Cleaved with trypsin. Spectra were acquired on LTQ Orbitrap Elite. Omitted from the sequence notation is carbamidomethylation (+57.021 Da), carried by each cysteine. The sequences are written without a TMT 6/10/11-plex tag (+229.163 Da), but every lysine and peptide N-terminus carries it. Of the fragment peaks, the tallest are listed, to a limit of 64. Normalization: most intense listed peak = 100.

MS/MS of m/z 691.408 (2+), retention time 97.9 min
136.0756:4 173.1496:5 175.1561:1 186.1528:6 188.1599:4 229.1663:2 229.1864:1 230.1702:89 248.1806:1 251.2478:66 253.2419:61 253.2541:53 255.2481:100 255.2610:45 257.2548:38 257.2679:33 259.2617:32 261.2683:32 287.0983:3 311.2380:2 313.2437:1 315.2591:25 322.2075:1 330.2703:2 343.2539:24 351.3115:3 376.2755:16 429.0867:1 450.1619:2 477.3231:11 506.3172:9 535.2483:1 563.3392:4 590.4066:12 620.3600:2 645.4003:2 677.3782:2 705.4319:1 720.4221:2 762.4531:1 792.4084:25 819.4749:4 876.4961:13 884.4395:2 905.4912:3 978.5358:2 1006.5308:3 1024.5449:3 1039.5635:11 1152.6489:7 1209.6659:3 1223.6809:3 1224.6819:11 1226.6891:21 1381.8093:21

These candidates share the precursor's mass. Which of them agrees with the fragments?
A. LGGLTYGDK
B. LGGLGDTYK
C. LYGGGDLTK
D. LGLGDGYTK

The peptide is LYGGGDLTK (C). A count of matched b and y ions gives 4 for A, 4 for B, 16 for C and 6 for D.

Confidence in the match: 99%
Fragment assignments:
230.1702,intact tag
315.2591,a1
792.4084,b6
343.2539,b1
1381.8093,p
376.2755,y1
876.4961,y7
590.4066,y3
1039.5635,y8
477.3231,y2
506.3172,b2
819.4749,y6
563.3392,b3
136.0756,immonium Y
905.4912,b7
287.0983,int GGGD
1006.5308,b8
620.3600,b4
677.3782,b5
762.4531,y5
705.4319,y4